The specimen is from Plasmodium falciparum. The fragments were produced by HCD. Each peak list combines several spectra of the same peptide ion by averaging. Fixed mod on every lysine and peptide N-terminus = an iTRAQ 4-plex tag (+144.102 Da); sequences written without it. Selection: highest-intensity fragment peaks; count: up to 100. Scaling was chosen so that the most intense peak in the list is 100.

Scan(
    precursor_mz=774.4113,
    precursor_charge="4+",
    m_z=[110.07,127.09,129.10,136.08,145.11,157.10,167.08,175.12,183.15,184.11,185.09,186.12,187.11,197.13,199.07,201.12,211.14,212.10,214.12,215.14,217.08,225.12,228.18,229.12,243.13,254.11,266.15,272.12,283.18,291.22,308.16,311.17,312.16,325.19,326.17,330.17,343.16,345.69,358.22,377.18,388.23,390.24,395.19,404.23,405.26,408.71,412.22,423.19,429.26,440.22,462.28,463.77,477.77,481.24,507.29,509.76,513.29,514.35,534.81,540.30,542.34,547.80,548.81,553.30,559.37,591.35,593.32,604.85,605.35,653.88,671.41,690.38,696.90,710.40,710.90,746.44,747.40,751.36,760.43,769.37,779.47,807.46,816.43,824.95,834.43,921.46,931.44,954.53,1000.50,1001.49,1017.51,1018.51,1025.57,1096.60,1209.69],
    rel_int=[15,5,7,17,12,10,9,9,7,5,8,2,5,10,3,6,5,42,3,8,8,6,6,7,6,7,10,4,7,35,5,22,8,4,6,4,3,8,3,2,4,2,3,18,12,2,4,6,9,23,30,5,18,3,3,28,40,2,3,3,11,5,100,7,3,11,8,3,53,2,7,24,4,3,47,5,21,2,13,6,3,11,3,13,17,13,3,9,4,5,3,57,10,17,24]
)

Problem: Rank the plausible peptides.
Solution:
1. VNALQHFAALPNVELTDVPSSGPMGNK | very high

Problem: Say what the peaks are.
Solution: imm(H) at 110.07, cleaved tag at 145.11, int PS-CO at 157.10, int PS-H2O at 167.08, int LP-CO at 183.15, int PN-CO at 184.11, int PS at 185.09, int NV-CO at 186.12, int VP at 197.13, int TD-H2O at 199.07, int VE-CO at 201.12, int LP at 211.14, int PN at 212.10, int NV at 214.12, int LT at 215.14, int TD at 217.08, int EL-H2O at 225.12, int VE at 229.12, int EL at 243.13, int PSS-H2O at 254.11, int PSS at 272.12, y1 at 291.22, int PNV at 311.17, int DVP at 312.16, int LPN at 325.19, int LTD at 330.17, int NVE at 343.16, y5++ at 345.69, b2 at 358.22, y2-NH3 at 388.23, b6++ at 404.23, y2 at 405.26, y7-H2O++ at 408.71, b3 at 429.26, int PNVE at 440.22, y3 at 462.28, b7++ at 477.77, y9++ at 509.76, b8++ at 513.29, a4 at 514.35, b9-NH3++ at 540.30, b4 at 542.34, b9++ at 548.81, int PNVEL at 553.30, y4 at 593.32, b10++ at 605.35, b11++ at 653.88, y5 at 690.38, b12++ at 710.90, y6 at 747.40, b13++ at 760.43, a6 at 779.47, b6 at 807.46, b14++ at 824.95, y7 at 834.43, y8 at 921.46, b7 at 954.53, y9-H2O at 1000.50, y9-NH3 at 1001.49, y9 at 1018.51, b8 at 1025.57, b9 at 1096.60, b10 at 1209.69

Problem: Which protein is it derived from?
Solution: Glideosome-associated protein 50 (GAP50, Q8I2X3), residues 338 to 364.

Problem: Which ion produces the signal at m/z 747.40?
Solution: m/z: 747.40 | Ion: y6 | Description: the last 6 residues (GPMGNK), charge 1+

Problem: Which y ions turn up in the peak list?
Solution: y1, y2, y3, y4, y5, y6, y7, y8 and y9.